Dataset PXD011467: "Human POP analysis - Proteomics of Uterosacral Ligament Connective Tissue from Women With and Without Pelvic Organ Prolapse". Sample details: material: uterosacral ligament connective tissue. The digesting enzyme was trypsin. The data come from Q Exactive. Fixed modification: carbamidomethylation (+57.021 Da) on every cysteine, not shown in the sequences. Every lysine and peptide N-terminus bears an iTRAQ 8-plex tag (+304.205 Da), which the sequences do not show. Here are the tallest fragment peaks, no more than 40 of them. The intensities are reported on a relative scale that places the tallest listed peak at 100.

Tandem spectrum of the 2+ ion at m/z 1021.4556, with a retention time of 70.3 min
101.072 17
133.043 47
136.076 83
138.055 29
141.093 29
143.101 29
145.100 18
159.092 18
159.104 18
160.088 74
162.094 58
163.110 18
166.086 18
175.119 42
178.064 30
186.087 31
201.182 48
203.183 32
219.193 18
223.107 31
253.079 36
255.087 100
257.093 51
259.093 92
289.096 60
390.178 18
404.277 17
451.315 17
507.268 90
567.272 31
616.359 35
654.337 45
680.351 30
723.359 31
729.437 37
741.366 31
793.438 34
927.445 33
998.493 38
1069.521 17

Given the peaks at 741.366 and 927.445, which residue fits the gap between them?
Delta = 186.079; match: tryptophan (W) (residue mass 186.079).

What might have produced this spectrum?
SDFSWAAGQGYCQGGF
Assignment confidence: 99%

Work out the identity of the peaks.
[(507.268, "b2"), (136.076, "immonium Y"), (133.043, "immonium C(cam)"), (654.337, "b3"), (998.493, "b6"), (927.445, "b5"), (741.366, "b4"), (223.107, "y2"), (723.359, "b4-H2O"), (390.178, "y4-H2O"), (166.086, "y1"), (159.092, "immonium W"), (1069.521, "b7"), (101.072, "immonium Q")]

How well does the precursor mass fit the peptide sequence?
Calc. m/z 1021.4544, error +1.2 ppm.

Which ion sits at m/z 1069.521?
The peak at m/z 1069.521 is assigned to b7, which represents the first 7 residues (SDFSWAA), charge 1+.

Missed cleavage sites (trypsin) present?
Zero missed sites.